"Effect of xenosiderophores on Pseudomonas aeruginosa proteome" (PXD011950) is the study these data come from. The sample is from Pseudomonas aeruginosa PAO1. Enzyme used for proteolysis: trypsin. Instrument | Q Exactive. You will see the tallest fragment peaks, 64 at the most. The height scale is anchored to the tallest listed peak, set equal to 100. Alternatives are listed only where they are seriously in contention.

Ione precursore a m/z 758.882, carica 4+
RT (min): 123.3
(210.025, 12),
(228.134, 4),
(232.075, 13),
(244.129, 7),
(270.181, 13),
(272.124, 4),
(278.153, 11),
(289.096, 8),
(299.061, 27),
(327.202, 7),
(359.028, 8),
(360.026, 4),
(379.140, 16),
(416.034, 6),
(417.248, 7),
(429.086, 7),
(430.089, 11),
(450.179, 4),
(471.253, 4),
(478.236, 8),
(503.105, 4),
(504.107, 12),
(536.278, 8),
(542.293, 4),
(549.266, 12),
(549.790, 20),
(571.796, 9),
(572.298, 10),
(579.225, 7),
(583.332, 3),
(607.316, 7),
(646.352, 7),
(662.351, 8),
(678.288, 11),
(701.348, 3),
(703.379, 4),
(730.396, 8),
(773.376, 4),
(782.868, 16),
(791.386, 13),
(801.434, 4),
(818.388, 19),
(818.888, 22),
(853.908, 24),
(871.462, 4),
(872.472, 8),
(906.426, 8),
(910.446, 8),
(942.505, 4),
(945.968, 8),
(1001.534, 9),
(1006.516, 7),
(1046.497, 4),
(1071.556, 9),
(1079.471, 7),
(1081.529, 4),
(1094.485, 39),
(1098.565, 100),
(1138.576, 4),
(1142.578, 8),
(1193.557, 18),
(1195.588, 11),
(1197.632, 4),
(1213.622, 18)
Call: VAVFTQGPAAEAALAAGADKVGMDELAAEMK, very high, 99%
Modifications: none | Elemental formula: C131H214N34O44S2 | Calculated monoisotopic mass: 3031.4995 Da | Species: Pseudomonas aeruginosa | Neutral mass: 3031.499 Da
Marked peaks:
y2 278.153
y4 478.236
y5 549.266
y6 662.351
y7 791.386
y8 906.426
y10 1094.485
y11 1193.557
y15^2 782.868
y16^2 818.388
y17^2 853.908
y18^2 910.446
y19^2 945.968
y22^2 1081.529
b3 270.181
b4 417.248
b6 646.352
b7 703.379
b9 871.462
b10 942.505
b11 1071.556
b12 1142.578
b13 1213.622
y7-H2O 773.376
b13-H2O 1195.588
DK internal 244.129
AAE internal 272.124
AALA internal 327.202
y16^2 13C 818.888